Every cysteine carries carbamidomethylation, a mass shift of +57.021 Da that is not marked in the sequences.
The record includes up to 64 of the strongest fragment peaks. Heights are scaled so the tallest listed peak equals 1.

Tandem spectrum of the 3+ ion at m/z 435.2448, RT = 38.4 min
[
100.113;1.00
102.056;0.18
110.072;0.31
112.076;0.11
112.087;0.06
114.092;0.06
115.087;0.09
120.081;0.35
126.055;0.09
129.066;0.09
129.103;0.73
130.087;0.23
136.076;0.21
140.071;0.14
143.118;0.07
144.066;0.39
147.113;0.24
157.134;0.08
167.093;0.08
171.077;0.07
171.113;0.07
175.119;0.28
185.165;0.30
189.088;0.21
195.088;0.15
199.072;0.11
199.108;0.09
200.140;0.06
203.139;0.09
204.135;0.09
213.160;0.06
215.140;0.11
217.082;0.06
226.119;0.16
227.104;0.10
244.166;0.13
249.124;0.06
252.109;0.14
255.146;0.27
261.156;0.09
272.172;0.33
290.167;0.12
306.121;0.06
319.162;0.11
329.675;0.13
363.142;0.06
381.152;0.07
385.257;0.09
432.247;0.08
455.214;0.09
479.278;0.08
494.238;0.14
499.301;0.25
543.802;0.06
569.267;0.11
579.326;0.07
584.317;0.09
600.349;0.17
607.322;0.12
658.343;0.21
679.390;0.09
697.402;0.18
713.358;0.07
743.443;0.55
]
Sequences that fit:
#1 LEGHGLPTNLPR (very high)
Theoretical neutral mass: 1302.7044 Da
Precursor error: +6.2 ppm
Organism: Equus caballus
Neutral mass: 1302.713 Da
Identified fragments:
175.119  y1
272.172  y2
385.257  y3
499.301  y4
600.349  y5
697.402  y6
494.238  b5
607.322  b6
255.146  y2-NH3
679.390  y6-H2O
215.140  a2
579.326  a6
252.109  internal GHG
381.152  internal EGHG
102.056  Imm-E
110.072  Imm-H
112.087  Imm-R-NH3

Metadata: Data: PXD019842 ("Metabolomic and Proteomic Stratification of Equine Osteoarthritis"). Organism of origin: Equus caballus. The sample: material: synovial fluid; extract: ProteoMiner depleted. The peptides come from proteins digested with trypsin. The mass spectrometer used for acquisition was Q Exactive.